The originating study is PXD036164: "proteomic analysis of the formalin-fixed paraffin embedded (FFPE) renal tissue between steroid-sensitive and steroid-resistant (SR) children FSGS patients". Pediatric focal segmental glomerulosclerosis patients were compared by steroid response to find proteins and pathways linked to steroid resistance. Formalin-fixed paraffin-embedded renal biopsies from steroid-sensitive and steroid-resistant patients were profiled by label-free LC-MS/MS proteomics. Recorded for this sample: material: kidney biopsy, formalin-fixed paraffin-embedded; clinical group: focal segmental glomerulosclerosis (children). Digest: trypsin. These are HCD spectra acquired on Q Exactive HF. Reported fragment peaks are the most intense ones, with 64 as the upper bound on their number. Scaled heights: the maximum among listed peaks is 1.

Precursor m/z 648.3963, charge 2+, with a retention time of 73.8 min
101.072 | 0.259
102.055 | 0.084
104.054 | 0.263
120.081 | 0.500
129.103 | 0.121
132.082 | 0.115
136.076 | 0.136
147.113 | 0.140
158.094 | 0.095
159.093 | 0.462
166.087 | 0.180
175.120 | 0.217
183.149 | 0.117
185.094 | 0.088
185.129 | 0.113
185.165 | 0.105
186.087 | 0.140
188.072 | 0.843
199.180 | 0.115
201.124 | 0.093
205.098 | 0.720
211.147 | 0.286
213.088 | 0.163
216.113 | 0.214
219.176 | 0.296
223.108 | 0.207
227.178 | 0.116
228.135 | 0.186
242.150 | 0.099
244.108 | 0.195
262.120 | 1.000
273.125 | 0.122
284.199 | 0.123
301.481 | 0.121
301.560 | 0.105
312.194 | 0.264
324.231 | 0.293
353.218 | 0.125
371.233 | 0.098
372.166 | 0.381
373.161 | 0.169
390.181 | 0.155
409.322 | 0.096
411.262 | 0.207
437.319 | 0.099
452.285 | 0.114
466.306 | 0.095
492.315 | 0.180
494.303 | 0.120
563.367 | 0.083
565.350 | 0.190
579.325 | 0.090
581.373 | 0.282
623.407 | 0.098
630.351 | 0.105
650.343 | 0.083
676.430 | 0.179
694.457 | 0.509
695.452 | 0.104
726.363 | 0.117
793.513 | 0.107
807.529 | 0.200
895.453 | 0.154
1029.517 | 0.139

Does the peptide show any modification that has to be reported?
The answer is no.

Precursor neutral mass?
Neutral mass: 1294.778 Da; formula: (m/z − 1.00728) × 2.

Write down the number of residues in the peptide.
Residue count: 12.

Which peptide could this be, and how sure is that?
LPLISVALVQGW (confidence 99%)

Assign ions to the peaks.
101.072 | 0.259 [immonium Q]
102.055 | 0.084 [unknown]
104.054 | 0.263 [unknown]
120.081 | 0.500 [unknown]
129.103 | 0.121 [unknown]
132.082 | 0.115 [unknown]
136.076 | 0.136 [unknown]
147.113 | 0.140 [unknown]
158.094 | 0.095 [unknown]
159.093 | 0.462 [immonium W]
166.087 | 0.180 [unknown]
175.120 | 0.217 [unknown]
183.149 | 0.117 [a2]
185.094 | 0.088 [unknown]
185.129 | 0.113 [unknown]
185.165 | 0.105 [unknown]
186.087 | 0.140 [unknown]
188.072 | 0.843 [unknown]
199.180 | 0.115 [unknown]
201.124 | 0.093 [unknown]
205.098 | 0.720 [y1]
211.147 | 0.286 [b2]
213.088 | 0.163 [unknown]
216.113 | 0.214 [unknown]
219.176 | 0.296 [unknown]
223.108 | 0.207 [unknown]
227.178 | 0.116 [unknown]
228.135 | 0.186 [unknown]
242.150 | 0.099 [unknown]
244.108 | 0.195 [unknown]
262.120 | 1.000 [y2]
273.125 | 0.122 [unknown]
284.199 | 0.123 [internal-VAL]
301.481 | 0.121 [unknown]
301.560 | 0.105 [unknown]
312.194 | 0.264 [unknown]
324.231 | 0.293 [b3]
353.218 | 0.125 [unknown]
371.233 | 0.098 [internal-ISVA]
372.166 | 0.381 [unknown]
373.161 | 0.169 [y3-NH3]
390.181 | 0.155 [y3]
409.322 | 0.096 [a4]
411.262 | 0.207 [internal-PLIS]
437.319 | 0.099 [b4]
452.285 | 0.114 [unknown]
466.306 | 0.095 [unknown]
492.315 | 0.180 [unknown]
494.303 | 0.120 [unknown]
563.367 | 0.083 [unknown]
565.350 | 0.190 [unknown]
579.325 | 0.090 [unknown]
581.373 | 0.282 [internal-PLISVA]
623.407 | 0.098 [b6]
630.351 | 0.105 [unknown]
650.343 | 0.083 [unknown]
676.430 | 0.179 [unknown]
694.457 | 0.509 [b7]
695.452 | 0.104 [unknown]
726.363 | 0.117 [unknown]
793.513 | 0.107 [unknown]
807.529 | 0.200 [b8]
895.453 | 0.154 [unknown]
1029.517 | 0.139 [unknown]

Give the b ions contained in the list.
b2, b3, b4, b6, b7 and b8.

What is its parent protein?
Ethylmalonyl-CoA decarboxylase (ECHDC1, Q9NTX5), residues 146 to 157.